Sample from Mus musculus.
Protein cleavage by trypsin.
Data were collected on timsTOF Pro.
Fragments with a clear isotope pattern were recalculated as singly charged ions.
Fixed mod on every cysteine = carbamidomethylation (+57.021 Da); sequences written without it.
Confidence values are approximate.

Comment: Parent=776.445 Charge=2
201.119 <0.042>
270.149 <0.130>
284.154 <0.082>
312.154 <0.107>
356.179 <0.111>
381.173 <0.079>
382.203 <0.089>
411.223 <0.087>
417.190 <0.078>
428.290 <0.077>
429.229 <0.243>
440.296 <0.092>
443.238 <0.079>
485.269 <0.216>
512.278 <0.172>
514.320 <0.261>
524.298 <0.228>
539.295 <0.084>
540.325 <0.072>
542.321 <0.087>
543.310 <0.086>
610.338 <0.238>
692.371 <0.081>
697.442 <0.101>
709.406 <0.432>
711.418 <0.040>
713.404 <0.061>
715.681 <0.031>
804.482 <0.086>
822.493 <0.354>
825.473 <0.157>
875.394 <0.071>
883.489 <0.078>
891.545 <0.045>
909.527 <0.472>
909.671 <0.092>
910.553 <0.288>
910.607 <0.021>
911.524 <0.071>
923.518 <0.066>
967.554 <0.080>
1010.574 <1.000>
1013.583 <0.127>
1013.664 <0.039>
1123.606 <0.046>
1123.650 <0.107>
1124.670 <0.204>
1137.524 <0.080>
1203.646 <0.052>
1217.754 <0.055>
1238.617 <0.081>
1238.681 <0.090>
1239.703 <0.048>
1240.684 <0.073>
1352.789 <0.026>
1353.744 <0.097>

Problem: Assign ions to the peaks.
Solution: y5 = 539.295 | y6 +A = 610.338 | y7 +V = 709.406 | y8 +L = 822.493 | y9 +S = 909.527 | y10 +T = 1010.574 | y11 +I = 1123.650 | y12 +D = 1238.681 | b4 = 429.229 | b5 +I = 542.321 | b10 = 1013.583 | y7-NH3 = 692.371 | b4-H2O = 411.223 | b5-H2O = 524.298 | b8-H2O = 825.473 | a5 = 514.320

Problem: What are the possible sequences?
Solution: TVIDITSLVAGAVHR
Certainty: firm

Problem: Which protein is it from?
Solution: Epididymal-specific lipocalin-5 (Lcn5, A2AJB7), residues 127 to 141.

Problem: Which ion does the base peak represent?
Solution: The ion y10 gives the peak at m/z 1010.574; it corresponds to the last 10 residues (TSLVAGAVHR), charge 1+.